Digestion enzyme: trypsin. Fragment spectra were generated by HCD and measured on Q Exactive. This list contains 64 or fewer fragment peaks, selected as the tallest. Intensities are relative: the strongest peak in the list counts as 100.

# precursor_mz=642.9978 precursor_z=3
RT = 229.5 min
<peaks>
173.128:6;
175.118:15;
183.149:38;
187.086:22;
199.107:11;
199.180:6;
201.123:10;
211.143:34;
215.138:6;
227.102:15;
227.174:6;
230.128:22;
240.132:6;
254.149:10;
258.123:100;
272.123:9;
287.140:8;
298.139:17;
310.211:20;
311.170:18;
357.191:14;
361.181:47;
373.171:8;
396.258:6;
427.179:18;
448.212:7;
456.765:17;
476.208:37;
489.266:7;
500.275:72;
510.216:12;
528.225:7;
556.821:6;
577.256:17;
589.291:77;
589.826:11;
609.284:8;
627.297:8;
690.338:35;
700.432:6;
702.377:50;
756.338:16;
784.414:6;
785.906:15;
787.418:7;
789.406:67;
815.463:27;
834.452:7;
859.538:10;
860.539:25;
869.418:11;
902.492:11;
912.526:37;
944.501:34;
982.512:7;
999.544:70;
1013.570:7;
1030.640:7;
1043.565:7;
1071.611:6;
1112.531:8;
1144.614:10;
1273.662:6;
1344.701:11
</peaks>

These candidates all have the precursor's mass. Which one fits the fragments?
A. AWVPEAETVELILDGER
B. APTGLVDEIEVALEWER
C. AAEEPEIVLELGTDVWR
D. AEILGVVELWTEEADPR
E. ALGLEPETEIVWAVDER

A - AWVPEAETVELILDGER. Counting the matched b and y ions gives 15 for A, 3 for B, 2 for C, 1 for D and 2 for E.

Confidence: firm, 99%
Explained peaks: b2 = 258.12, y5 = 589.29, y6 = 702.38, y3 = 361.18, y4 = 476.21, y8 = 944.50, y7 = 815.46, a2 = 230.13, PEAE internal = 427.18, PEA internal = 298.14, y1 = 175.12, y14++ = 785.91, b3 = 357.19, y12 = 1344.70, y10 = 1144.61, PEAETV internal = 627.30, b10 = 1112.53, PEAET internal = 528.23, y9 = 1043.57, y11 = 1273.66